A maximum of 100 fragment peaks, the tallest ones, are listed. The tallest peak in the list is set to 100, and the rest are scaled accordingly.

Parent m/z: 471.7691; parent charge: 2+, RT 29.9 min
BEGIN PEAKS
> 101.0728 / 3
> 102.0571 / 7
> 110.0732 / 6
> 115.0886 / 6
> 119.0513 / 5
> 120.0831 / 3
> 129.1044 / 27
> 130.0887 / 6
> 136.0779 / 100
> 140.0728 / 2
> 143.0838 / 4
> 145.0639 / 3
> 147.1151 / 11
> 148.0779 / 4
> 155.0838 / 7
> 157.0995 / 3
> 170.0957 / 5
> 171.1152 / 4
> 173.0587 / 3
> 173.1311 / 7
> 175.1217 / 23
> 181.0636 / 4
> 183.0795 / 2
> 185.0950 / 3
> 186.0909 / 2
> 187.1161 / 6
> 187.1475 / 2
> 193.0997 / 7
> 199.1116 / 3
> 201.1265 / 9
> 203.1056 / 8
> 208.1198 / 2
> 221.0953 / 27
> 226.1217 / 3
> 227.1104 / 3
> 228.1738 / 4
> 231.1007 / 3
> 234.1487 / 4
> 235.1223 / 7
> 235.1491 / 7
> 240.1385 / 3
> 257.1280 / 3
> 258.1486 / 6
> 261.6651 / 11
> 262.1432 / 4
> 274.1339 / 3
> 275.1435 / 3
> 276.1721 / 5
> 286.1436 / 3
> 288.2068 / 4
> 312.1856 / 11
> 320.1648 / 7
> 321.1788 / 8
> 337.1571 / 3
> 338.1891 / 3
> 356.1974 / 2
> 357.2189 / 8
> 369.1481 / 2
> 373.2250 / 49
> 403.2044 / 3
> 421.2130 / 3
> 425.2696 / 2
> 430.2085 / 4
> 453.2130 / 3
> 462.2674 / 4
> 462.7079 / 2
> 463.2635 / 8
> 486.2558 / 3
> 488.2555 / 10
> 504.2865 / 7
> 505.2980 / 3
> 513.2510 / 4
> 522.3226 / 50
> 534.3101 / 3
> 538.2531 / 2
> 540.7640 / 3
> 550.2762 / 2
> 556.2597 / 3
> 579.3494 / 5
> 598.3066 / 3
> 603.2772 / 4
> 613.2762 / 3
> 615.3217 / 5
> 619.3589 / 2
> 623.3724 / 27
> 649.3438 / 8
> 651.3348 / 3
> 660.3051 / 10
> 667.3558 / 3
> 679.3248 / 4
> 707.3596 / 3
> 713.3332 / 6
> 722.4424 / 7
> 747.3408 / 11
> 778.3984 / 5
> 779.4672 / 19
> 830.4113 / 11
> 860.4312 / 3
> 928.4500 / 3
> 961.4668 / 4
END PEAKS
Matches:
  YGVTPIHR (0.99)
PTMs: none; Molecular formula: C43H67N13O11; Calculated monoisotopic mass: 941.5083 Da; Precursor mass error: +16.3 ppm; Bond coverage: 7 of 7; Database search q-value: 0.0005; Protein match: Ribonuclease HII (rnhB, A0A2R8A097); Protein positions: 239-246; Order taken from the database: none
What each peak is:
110.0732 → imm H
129.1044 → internal-GV-CO
136.0779 → imm Y
157.0995 → internal-GV
171.1152 → internal-TP-CO
173.1311 → internal-VT-CO
175.1217 → y1
193.0997 → a2
199.1116 → internal-TP
201.1265 → internal-VT
221.0953 → b2
240.1385 → internal-GVT-H2O
258.1486 → internal-GVT
261.6651 → y4²⁺
312.1856 → y2
320.1648 → b3
403.2044 → b4-H2O
421.2130 → b4
425.2696 → y3
505.2980 → y4-NH3
522.3226 → y4
623.3724 → y5
722.4424 → y6
779.4672 → y7
Apparently also in the isolation window: YGPHTLSGDDPTR [z=3] - y2 276.1721, y3 373.2250, y4 488.2555, b5 556.2597, y6 660.3051, y7 747.3408, y9 961.4668

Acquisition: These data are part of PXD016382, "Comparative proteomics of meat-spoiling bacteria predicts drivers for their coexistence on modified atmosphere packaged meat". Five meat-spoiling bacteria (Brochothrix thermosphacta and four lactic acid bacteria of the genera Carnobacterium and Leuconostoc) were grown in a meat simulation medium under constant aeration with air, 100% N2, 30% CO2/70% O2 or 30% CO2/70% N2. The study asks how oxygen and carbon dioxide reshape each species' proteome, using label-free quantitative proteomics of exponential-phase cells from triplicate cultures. The sample: material: bacterial cells; medium: meat simulation medium; time: exponential growth phase. The peptides result from digestion with trypsin. The spectra come from Q Exactive HF-X, and fragmentation was by HCD.